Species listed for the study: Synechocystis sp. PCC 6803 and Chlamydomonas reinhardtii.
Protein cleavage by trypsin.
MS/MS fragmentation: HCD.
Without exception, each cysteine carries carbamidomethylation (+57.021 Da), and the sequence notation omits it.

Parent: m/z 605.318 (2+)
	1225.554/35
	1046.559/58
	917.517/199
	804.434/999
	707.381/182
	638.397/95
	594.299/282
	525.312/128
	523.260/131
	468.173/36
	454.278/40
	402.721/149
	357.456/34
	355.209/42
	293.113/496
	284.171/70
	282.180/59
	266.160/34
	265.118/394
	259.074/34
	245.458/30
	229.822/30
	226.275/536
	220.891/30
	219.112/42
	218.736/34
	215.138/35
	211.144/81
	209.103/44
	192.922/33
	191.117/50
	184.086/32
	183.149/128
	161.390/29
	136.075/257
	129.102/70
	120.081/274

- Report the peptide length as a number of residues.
  Peptide length = 10 residues.

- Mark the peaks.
  y4 523.260
y5 594.299
y6 707.381
y7 804.434
y7++ 402.721
y8 917.517
y9 1046.559
b2 293.113
a2 265.118
int LP-CO 183.149
int LP 211.144
int PLA 282.180
immonium Y 136.075

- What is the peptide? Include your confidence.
  YELPLAYANR (prob. 99%)

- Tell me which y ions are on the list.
  y4, y5, y6, y7, y8 and y9.

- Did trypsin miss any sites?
  Missed cleavages: none.

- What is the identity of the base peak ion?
  The peak at m/z 804.434 is y7: the last 7 residues (PLAYANR), charge 1+.

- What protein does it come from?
  Uncharacterized protein (CHLRE_02g093350v5, A0A2K3E1E9, Chlamydomonas reinhardtii), residues 295 to 304.